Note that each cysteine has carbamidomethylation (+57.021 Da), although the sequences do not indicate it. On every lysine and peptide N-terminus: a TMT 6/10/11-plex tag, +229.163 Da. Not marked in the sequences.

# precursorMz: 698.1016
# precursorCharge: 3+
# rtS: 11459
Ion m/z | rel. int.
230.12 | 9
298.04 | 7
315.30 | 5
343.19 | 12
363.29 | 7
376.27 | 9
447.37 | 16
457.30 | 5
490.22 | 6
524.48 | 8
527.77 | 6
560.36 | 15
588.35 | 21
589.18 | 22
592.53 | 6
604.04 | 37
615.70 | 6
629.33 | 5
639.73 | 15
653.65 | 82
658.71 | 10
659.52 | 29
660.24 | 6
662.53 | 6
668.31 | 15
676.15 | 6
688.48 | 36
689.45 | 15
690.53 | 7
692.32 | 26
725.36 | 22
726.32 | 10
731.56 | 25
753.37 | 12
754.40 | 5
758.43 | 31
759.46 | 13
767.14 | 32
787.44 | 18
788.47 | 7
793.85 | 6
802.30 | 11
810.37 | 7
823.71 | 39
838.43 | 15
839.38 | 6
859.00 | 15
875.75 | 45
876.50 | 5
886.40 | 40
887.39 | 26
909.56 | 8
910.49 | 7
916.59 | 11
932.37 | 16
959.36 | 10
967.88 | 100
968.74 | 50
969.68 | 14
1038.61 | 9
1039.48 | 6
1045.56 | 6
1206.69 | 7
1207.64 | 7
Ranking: {"IFSLKEEVGALAK": "99%"}
PTMs: only the fixed ones | Calculated mass: 2091.2912 Da | Precursor mass error: -3.9 ppm | Matched intensity: 45% | Cleavages seen: 11 of 12 | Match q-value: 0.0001 | Protein's organism: Rattus norvegicus | Precursor neutral mass: 2091.283 Da | Specificity: one end was not made by the enzyme
Peak assignments: 376.27 -> y1; 447.37 -> y2; 560.36 -> y3; 688.48 -> y5; 787.44 -> y6; 916.59 -> y7; 1045.56 -> y8; 758.43 -> y10++; 802.30 -> y11++; 875.75 -> y12++; 343.19 -> b1; 490.22 -> b2; 524.48 -> b5++; 589.18 -> b6++; 653.65 -> b7++; 731.56 -> b9++; 767.14 -> b10++; 823.71 -> b11++; 859.00 -> b12++; 315.30 -> a1; 662.53 -> a4; 692.32 -> precursor-H2O+++; 689.45 -> y5 iso1; 788.47 -> y6 iso1

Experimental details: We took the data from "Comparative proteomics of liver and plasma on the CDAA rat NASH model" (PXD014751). Species sampled: Rattus norvegicus. Proteolysis was carried out with trypsin. The instrument was Orbitrap Fusion Lumos, and the fragmentation method was CID. The fragment scans are low resolution (about ±0.5 m/z).